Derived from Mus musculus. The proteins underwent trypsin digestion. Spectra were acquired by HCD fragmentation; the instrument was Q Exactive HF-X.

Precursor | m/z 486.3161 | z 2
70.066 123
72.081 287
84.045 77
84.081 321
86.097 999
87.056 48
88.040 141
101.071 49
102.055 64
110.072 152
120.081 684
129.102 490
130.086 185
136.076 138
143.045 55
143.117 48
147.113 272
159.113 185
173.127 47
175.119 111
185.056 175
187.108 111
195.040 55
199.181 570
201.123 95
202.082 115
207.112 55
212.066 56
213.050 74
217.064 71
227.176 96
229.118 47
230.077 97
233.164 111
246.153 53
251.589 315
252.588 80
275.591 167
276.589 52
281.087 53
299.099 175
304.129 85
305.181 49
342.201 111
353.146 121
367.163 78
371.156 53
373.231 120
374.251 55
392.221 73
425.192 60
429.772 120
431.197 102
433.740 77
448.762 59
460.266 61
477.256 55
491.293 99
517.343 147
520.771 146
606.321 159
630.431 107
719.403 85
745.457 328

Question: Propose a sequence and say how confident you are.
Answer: LIDLTKIR (confidence 99%)

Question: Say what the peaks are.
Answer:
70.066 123 n/a
72.081 287 n/a
84.045 77 n/a
84.081 321 imm(K-NH3)
86.097 999 imm(L/I)
87.056 48 n/a
88.040 141 imm(D)
101.071 49 n/a
102.055 64 n/a
110.072 152 n/a
120.081 684 n/a
129.102 490 n/a
130.086 185 n/a
136.076 138 n/a
143.045 55 n/a
143.117 48 n/a
147.113 272 n/a
159.113 185 n/a
173.127 47 n/a
175.119 111 y1
185.056 175 n/a
187.108 111 n/a
195.040 55 n/a
199.181 570 a2
201.123 95 n/a
202.082 115 n/a
207.112 55 n/a
212.066 56 n/a
213.050 74 n/a
217.064 71 n/a
227.176 96 b2
229.118 47 n/a
230.077 97 n/a
233.164 111 n/a
246.153 53 n/a
251.589 315 n/a
252.588 80 n/a
275.591 167 n/a
276.589 52 n/a
281.087 53 n/a
299.099 175 n/a
304.129 85 n/a
305.181 49 n/a
342.201 111 b3
353.146 121 n/a
367.163 78 n/a
371.156 53 n/a
373.231 120 y6²⁺
374.251 55 n/a
392.221 73 n/a
425.192 60 n/a
429.772 120 y7²⁺
431.197 102 n/a
433.740 77 n/a
448.762 59 n/a
460.266 61 n/a
477.256 55 n/a
491.293 99 n/a
517.343 147 y4
520.771 146 n/a
606.321 159 n/a
630.431 107 y5
719.403 85 n/a
745.457 328 y6

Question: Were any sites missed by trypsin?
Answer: 1, namely after K6.

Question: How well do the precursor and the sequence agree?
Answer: We calculate m/z 486.3160, so the error is +0.1 ppm.